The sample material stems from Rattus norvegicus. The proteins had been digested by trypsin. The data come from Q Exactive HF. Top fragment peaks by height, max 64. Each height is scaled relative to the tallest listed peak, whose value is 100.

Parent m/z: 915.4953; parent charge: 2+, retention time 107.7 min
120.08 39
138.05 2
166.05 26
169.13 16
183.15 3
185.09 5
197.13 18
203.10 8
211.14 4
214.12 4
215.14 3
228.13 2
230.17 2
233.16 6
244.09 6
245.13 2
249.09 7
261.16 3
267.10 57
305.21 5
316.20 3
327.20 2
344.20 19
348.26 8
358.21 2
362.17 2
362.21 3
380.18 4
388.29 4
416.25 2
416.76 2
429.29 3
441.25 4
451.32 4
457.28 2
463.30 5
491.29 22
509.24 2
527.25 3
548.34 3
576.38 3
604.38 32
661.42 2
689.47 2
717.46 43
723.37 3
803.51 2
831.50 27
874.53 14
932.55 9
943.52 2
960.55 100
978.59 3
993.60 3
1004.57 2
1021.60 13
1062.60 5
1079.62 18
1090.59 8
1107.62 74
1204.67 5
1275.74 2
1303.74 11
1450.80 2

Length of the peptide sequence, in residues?
12 residues long.

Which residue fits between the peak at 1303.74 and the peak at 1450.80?
Observed 147.06, residue mass 147.07, matched to phenylalanine (F).

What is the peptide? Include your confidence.
(tmtpro)-WLLNEFPVFITM(ox)
Estimated confidence: near certain

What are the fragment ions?
960.55	b5
1107.62	b6
267.10	y2
717.46	b3
120.08	immonium F
604.38	b2
831.50	b4
166.05	y1
491.29	b1
344.20	FPV internal
1079.62	a6
197.13	PV internal
169.13	PV-CO internal
1303.74	b8
932.55	a5
1090.59	b6-NH3
203.10	y2-CH4SO
249.09	y2-H2O
244.09	NE internal
233.16	FI-CO internal
463.30	a1
1204.67	b7
305.21	cleaved tag
380.18	y3
261.16	FI internal
527.25	y4
362.21	FIT internal
215.14	IT internal
723.37	y6
576.38	a2
1450.80	b9
362.17	y3-H2O
509.24	y4-H2O
689.47	a3
1275.74	a8
457.28	PVFI internal
943.52	b5-NH3
803.51	a4
245.13	FP internal
228.13	LN internal

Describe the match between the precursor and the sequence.
Taking 915.4952 as the calculated m/z, the error equals +0.1 ppm.

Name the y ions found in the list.
y1, y2, y3, y4 and y6.